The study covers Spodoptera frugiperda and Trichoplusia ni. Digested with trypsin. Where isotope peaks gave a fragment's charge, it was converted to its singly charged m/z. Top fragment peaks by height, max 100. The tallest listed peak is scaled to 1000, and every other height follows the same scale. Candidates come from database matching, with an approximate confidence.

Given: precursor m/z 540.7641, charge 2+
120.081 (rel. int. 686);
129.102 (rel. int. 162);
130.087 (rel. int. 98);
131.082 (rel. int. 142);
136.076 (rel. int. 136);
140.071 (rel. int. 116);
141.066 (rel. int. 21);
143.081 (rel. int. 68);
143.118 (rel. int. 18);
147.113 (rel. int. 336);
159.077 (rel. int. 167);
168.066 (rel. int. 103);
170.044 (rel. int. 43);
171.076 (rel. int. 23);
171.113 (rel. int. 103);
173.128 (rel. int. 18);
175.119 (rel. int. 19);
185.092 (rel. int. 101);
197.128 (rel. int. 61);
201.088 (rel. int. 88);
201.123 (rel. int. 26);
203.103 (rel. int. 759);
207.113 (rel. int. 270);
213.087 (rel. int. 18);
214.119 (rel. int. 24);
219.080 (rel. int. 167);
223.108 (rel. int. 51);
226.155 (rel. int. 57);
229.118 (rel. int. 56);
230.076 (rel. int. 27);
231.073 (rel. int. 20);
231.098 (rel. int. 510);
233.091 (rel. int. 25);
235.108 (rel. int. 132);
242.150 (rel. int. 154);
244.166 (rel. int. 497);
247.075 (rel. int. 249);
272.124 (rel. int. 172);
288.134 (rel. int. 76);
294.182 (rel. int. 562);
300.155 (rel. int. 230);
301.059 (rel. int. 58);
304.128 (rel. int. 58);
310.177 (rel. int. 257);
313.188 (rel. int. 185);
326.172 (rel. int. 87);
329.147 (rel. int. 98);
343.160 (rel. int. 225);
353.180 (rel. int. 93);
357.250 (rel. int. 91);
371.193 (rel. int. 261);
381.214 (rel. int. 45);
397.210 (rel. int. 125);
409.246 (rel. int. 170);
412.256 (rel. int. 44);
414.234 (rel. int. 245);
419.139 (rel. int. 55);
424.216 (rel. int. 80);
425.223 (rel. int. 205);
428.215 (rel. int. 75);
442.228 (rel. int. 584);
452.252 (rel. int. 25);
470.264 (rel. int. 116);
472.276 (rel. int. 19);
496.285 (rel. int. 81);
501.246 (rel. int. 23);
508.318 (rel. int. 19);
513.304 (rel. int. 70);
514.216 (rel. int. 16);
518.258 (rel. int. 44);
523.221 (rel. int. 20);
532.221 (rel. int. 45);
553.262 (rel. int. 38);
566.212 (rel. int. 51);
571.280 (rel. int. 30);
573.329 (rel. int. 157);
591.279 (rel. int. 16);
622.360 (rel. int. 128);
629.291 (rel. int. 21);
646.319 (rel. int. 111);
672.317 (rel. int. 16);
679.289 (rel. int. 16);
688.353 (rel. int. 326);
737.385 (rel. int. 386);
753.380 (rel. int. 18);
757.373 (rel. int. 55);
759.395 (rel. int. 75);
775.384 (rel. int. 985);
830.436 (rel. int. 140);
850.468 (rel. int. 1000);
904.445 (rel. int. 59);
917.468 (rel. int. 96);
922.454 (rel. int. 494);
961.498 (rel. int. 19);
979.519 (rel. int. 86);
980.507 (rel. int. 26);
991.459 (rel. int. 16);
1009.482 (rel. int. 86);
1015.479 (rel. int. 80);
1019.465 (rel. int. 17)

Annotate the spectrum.
imm(F) (120.081); y1-H2O (129.102); y1-NH3 (130.087); a2 (131.082); b2-H2O (141.066); y1 (147.113); b2 (159.077); y2-H2O (226.155); y2 (244.166); b3-H2O (288.134); internal DLP (326.172); y3 (357.250); internal SDTD (419.139); y4 (472.276); y5 (573.329); y6 (688.353); y7-H2O (757.373); y7 (775.384); y8-H2O (904.445); y8 (922.454); y9 (1009.482)

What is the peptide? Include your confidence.
ASFSDTDLPK
Conf.: 0.99
Not ruled out: none found

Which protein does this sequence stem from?
tRNA-dihydrouridine(20) synthase [NAD(P)+]-like (LOC113501091, A0A7E5WCL7, Trichoplusia ni), residues 363 to 372.

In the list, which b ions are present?
b2.